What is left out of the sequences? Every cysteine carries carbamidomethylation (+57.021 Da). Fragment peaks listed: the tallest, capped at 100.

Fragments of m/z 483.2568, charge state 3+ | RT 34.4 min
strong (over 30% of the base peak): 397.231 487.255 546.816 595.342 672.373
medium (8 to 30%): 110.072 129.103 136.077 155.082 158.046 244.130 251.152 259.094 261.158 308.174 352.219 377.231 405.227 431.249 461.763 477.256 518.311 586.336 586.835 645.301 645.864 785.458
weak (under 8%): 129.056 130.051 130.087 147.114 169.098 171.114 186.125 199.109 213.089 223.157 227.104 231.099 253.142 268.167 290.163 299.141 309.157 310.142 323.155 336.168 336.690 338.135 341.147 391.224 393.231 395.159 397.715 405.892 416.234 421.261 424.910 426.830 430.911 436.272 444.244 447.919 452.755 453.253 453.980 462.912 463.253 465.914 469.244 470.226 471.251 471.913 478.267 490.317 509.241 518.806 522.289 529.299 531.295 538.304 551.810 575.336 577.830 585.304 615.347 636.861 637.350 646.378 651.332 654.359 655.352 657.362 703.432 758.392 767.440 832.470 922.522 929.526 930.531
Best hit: [Acetyl]-DTPGLHIGKPENK, 0.99
PTMs: acetylation on the N-terminus | Calculated mass: 1446.7467 Da | Matched intensity: 80% | Protein's organism: Homo sapiens | Order taken from the database: G4-L5, P10-E11
Ion assignments: {"110.072": "imm. H", "129.103": "y1-H2O", "130.051": "a1", "130.087": "y1-NH3", "147.114": "y1", "155.082": "int PG", "158.046": "b1", "171.114": "int GL", "186.125": "int GK", "199.109": "int TP", "223.157": "int LH-CO", "227.104": "int PE", "231.099": "a2", "244.130": "y4^2", "251.152": "int LH", "259.094": "b2", "261.158": "y2", "268.167": "int PGL", "308.174": "int GLH", "323.155": "b6-H2O^2", "336.690": "y6^2", "338.135": "b3-H2O", "341.147": "int PEN", "393.231": "y7^2", "395.159": "b4-H2O", "397.231": "y11^3", "405.227": "int PGLH", "421.261": "int GLHI", "430.911": "y12^3", "431.249": "y12^3+i", "436.272": "int HIGK", "452.755": "y8-H2O^2", "453.253": "y8-NH3^2", "461.763": "y8^2", "469.244": "y4-H2O", "470.226": "y4-NH3", "477.256": "prec-H2O^3", "487.255": "y4", "518.311": "int PGLHI", "538.304": "y10-NH3^2", "546.816": "y10^2", "575.336": "int PGLHIG", "585.304": "b11-H2O^2", "586.336": "y11-H2O^2", "586.835": "y11-NH3^2", "595.342": "y11^2", "615.347": "y5", "636.861": "y12-H2O^2", "637.350": "y12-NH3^2", "645.301": "b6-H2O", "645.864": "y12^2", "651.332": "b12^2", "654.359": "y6-H2O", "655.352": "y6-NH3", "672.373": "y6", "758.392": "b7-H2O", "767.440": "y7-H2O", "785.458": "y7", "922.522": "y8"}

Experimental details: Species: Homo sapiens. The peptides come from proteins digested with trypsin. Peptide fragmentation: HCD.